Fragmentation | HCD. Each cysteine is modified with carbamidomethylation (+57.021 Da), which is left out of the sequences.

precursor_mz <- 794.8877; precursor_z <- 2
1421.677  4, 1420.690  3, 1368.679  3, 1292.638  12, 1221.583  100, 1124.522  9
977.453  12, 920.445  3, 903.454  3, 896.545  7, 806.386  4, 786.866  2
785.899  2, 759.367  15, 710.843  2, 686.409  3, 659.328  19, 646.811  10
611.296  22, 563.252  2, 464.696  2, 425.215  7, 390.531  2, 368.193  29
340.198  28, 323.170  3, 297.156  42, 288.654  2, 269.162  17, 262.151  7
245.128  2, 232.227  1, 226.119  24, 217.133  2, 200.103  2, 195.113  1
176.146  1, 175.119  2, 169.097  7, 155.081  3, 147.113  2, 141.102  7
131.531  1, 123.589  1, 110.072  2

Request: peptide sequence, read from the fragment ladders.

For the precursor at m/z 794.8877 in charge state 2+, the neutral mass is 1587.761 Da.

y series | from C-terminus | start H2O + H+ (19.018):
y1 175.119: +156.101 = R
y2 262.151: +87.032 = S
y3 425.215: +163.064 = Y
y5 659.328: +234.113 = a gap consistent with A + Y, or F + S, or H + P
y6 806.386: +147.058 = F
y7 920.445: +114.059 = N
y8 977.453: +57.008 = G
y9 1124.522: +147.069 = F
y10 1221.583: +97.061 = P
y11 1292.638: +71.055 = A
y? 1420.690: +128.052 = a gap consistent with Q, or A + G
Delta (MH+ - last y): 168.08 = a gap consistent with A + P

The b series is read from the N-terminus and starts from a proton (1.007):
b2 169.097: +168.090 = a gap consistent with A + P
b3 226.119: +57.022 = G
b4 297.156: +71.037 = A
b5 368.193: +71.037 = A

The steps fix [168.090]GAAPFGNF[234.113]YSR, where a mass stands for residues that they leave open.

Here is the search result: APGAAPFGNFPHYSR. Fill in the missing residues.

AP accounts for the 168.090 gap (calc. 168.090).
PH accounts for the 234.113 gap (calc. 234.112).
Whole peptide: calculated 1587.758 Da, measured 1587.761.

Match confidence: very strong
Matched peaks:
- y1, 175.119
- y2, 262.151
- y3, 425.215
- y5, 659.328
- y6, 806.386
- y7, 920.445
- y8, 977.453
- y9, 1124.522
- y10, 1221.583
- y10++, 611.296
- y11, 1292.638
- y11++, 646.811
- y13, 1420.690
- y13++, 710.843
- y14++, 759.367
- b2, 169.097
- b3, 226.119
- b4, 297.156
- b5, 368.193
- y2-NH3, 245.128
- a2, 141.102
- a4, 269.162
- a5, 340.198
- internal-PG, 155.081
- internal-GAA, 200.103
- immonium H, 110.072